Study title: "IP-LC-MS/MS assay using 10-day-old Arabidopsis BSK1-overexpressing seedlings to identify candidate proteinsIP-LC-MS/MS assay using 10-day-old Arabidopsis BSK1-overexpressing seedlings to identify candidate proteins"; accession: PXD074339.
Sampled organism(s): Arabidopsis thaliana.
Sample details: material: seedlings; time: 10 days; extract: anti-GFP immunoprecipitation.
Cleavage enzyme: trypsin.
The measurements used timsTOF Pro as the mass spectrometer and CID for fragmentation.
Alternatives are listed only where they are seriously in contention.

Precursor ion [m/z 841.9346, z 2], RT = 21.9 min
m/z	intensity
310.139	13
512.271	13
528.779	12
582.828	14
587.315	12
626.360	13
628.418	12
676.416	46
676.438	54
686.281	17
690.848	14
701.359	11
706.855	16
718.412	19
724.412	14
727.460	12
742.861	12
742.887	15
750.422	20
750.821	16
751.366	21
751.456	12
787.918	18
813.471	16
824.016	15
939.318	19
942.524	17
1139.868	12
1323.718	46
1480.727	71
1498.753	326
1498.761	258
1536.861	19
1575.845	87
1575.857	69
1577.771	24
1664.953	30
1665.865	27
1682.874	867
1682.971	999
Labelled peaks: y5 = 676.416 | y6 = 813.471 | y7 = 942.524 | y12 = 1498.753 | b5 = 512.271 | y12-H2O = 1480.727
Likeliest peptide: ALPTENDEHPKIYR
Match confidence: 0.90
Competing matches: none
Chemical formula: C74H115N21O24; Precursor mass error: +7.3 ppm; Bonds covered: 5 of 13; Observed mass: 1681.855 Da; Stretches of unproven order: A1-L2, P3-E5, N6-D7, P10-R14